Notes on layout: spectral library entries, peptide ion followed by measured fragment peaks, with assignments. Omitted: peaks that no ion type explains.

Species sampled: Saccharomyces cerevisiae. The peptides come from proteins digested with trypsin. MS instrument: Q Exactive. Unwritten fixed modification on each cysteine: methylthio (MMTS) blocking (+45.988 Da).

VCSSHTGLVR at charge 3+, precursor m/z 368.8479
86.097 1.00 L/I immonium
545.337 0.92 y5
110.071 0.73 H immonium
175.118 0.58 y1
444.288 0.51 y4
341.702 0.38 y6 2+
221.076 0.32 a2
682.393 0.27 y6
332.697 0.25 y6-H2O 2+
312.127 0.12 internal SSH
376.213 0.12 y7-H2O 2+
112.087 0.11 R-NH3 immonium
503.236 0.11 y9 2+
419.731 0.11 y8-H2O 2+
385.219 0.11 y7 2+
494.226 0.09 y9-H2O 2+
158.091 0.09 y1-NH3
Reliability: very strong

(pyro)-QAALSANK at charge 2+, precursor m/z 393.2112
86.096 1.00 L/I immonium
419.223 0.55 y4
129.102 0.28 y1-H2O
332.191 0.13 y3
226.117 0.12 a3
261.154 0.11 y2
147.112 0.10 y1
84.081 0.09 K-NH3 immonium
532.306 0.06 y5
87.055 0.04 N immonium
155.081 0.04 a2
244.127 0.04 y2-NH3
130.086 0.04 y1-NH3
84.044 0.03 a1
183.075 0.03 b2
201.122 0.03 internal LS
243.143 0.03 y2-H2O
60.045 0.03 S immonium
101.071 0.03 Q immonium
Reliability: very strong

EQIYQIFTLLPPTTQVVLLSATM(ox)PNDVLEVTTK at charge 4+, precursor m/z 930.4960
1115.593 1.00 y10
1005.502 0.37 b8-H2O
1235.665 0.35 y23 2+
624.330 0.30 internal PPTTQV
775.399 0.30 b6
353.181 0.25 b3-H2O
1136.583 0.24 b9
1023.515 0.24 b8
349.207 0.24 y3
516.242 0.20 b4-H2O
757.388 0.20 b6-H2O
758.381 0.19 b6-NH3
1118.584 0.19 b9-H2O
1262.627 0.18 y11
558.301 0.16 y10 2+
577.319 0.16 y5
1521.752 0.16 y14
644.300 0.15 b5-H2O
1363.674 0.14 y12
448.276 0.14 y4
662.314 0.14 b5
1203.654 0.14 y23-CH4SO 2+
327.129 0.13 internal PND
904.486 0.13 y8
690.401 0.12 y6
560.297 0.12 y5-NH3
258.107 0.12 b2
292.128 0.11 internal YQ
371.192 0.11 b3
1457.745 0.11 y14-CH4SO
1634.825 0.07 y15
789.466 0.07 y7
668.321 0.07 internal PNDVLE
405.213 0.06 internal QIY
1249.674 0.06 b10
Reliability: strong